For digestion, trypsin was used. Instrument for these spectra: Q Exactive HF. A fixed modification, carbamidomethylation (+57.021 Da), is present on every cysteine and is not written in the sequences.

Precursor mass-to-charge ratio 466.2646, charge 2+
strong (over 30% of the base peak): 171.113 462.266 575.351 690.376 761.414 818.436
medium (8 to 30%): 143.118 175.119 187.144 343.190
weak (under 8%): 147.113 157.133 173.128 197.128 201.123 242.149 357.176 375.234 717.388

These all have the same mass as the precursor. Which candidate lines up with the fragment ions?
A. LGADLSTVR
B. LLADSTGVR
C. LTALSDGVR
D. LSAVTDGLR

A, LGADLSTVR.

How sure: 0.99
Ions assigned:
y(1) 175.119
y(3) 375.234
y(4) 462.266
y(5) 575.351
y(6) 690.376
y(7) 761.414
y(8) 818.436
b(2) 171.113
b(3) 242.149
b(4) 357.176
a(2) 143.118
internal LS-CO 173.128
internal LS 201.123